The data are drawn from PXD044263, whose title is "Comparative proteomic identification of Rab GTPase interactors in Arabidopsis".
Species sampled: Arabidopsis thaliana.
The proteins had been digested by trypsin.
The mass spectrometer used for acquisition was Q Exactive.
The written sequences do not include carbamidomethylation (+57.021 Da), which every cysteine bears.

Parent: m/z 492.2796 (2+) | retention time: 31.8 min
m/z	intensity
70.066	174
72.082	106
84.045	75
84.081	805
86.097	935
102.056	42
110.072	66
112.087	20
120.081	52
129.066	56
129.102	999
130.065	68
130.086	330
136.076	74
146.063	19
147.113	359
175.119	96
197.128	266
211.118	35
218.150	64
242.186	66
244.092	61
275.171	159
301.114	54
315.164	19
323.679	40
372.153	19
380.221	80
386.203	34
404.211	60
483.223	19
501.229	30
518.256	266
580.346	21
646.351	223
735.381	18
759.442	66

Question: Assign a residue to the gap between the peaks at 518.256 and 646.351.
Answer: The difference is 128.095, which corresponds to lysine (K), residue mass 128.095.

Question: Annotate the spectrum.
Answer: y1-H2O = 129.102; L/I immonium = 86.097; K-NH3 immonium = 84.081; y1 = 147.113; y1-NH3 = 130.086; y5 = 518.256; a2 = 197.128; y6 = 646.351; y3 = 275.171; y7++ = 380.221; a1 = 84.045; y7 = 759.442; internal LK = 242.186; y2 = 218.150; internal NE = 244.092; y4 = 404.211; internal GA = 129.066; internal NEG = 301.114; E immonium = 102.056; y6++ = 323.679; y4-H2O = 386.203; y5-NH3 = 501.229; b5 = 580.346; internal NEGA = 372.153; y6-NH3++ = 315.164

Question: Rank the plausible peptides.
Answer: [-17.0265]-QILKNEGAK, 0.99

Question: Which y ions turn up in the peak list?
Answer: y1, y2, y3, y4, y5, y6 and y7.